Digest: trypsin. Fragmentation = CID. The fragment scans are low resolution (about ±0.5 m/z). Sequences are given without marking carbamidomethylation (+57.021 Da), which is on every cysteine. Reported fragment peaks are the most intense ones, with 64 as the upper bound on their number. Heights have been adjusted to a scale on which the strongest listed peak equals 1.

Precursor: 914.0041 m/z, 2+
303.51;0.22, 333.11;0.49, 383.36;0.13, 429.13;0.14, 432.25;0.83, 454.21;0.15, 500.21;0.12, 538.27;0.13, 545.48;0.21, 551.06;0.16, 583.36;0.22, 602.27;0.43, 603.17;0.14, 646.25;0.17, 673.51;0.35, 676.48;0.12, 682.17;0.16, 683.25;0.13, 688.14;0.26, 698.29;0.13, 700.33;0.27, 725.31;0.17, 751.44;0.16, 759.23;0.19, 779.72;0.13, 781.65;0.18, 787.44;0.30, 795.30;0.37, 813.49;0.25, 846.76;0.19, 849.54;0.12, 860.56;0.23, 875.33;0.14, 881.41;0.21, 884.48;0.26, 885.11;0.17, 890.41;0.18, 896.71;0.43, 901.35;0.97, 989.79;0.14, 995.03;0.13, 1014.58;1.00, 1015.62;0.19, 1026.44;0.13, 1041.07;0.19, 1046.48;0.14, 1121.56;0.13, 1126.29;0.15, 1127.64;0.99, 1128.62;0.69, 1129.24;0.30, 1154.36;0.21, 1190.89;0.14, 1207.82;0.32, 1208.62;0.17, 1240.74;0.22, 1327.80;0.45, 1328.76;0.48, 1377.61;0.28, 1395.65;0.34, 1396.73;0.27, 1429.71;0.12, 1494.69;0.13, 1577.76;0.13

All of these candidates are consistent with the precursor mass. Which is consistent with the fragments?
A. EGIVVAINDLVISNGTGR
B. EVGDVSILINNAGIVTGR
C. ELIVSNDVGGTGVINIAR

Answer: B
Number of matched b and y ions: 4 for A, 18 for B and 1 for C.

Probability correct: 0.99
Peak labels:
333.11  y3
432.25  y4
545.48  y5
602.27  y6
673.51  y7
787.44  y8
901.35  y9
1014.58  y10
1127.64  y11
1240.74  y12
1327.80  y13
849.54  y17²⁺
500.21  b5
700.33  b7
813.49  b8
1395.65  b14
1494.69  b15
884.48  y9-NH3
1577.76  b16-H2O
603.17  y6 isotope
1015.62  y10 isotope
1128.62  y11 isotope
1396.73  b14 isotope